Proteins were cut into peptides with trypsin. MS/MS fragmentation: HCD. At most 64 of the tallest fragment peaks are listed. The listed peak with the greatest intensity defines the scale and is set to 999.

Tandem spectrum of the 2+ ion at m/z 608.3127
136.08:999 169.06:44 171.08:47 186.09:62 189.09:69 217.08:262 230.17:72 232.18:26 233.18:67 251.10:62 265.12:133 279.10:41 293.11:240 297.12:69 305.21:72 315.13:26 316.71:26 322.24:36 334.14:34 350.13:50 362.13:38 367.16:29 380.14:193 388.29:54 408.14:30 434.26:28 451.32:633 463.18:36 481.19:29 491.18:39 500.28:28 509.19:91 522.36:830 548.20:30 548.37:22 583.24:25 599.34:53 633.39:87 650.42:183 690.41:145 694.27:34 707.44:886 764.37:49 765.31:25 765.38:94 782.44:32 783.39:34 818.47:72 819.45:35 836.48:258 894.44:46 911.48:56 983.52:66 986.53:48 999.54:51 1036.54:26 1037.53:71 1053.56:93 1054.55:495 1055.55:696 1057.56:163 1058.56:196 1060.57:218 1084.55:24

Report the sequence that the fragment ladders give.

The neutral mass of the precursor (m/z 608.3127, 2+) is 1214.611 Da.

y-ion series, C-terminus onward, starting at 19.018 (water plus a proton):
y1 451.32: +432.30 = K(+304.21)
y2 522.36: +71.04 = A
y3 650.42: +128.06 = Q
y4 707.44: +57.02 = G
y5 836.48: +129.04 = E
y6 999.54: +163.06 = Y
How far from the last y ion to MH+? 216.08 = a gap (could be D + T, or E + S, in either order)

b series, reading in from the N-terminus, initial value a proton (1.007):
b2 217.08: +216.07 = a gap (could be D + T, or E + S, in either order)
b3 380.14: +163.06 = Y
b4 509.19: +129.05 = E
b6 694.27: +185.08 = a gap (could be A + N, or G + Q, in either order)
b7 765.31: +71.04 = A
Step from the final b ion to the whole peptide (MH+ - H2O): 432.30 = K(+304.21)

What the steps support is [216.07 Da]YEGQAK(+304.21); they leave the rest open.

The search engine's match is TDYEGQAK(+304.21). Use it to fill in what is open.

216.07 = TD (calculated 216.075)
Total: 1214.610 Da calculated, 1214.611 Da from the precursor.

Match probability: 0.99
Peak assignments: 136.08: imm. Y, 186.09: internal-GQ, 189.09: a2, 217.08: b2, 251.10: internal-DY-CO, 265.12: internal-YE-CO, 279.10: internal-DY, 293.11: internal-YE, 297.12: internal-EGQ-H2O, 305.21: cleaved tag, 315.13: internal-EGQ, 350.13: internal-YEG, 362.13: b3-H2O, 380.14: b3, 408.14: internal-DYE, 451.32: y1, 481.19: a4, 491.18: b4-H2O, 500.28: y6++, 509.19: b4, 522.36: y2, 548.20: b5-H2O, 633.39: y3-NH3, 650.42: y3, 690.41: y4-NH3, 694.27: b6, 707.44: y4, 765.31: b7, 818.47: y5-H2O, 819.45: y5-NH3, 836.48: y5, 999.54: y6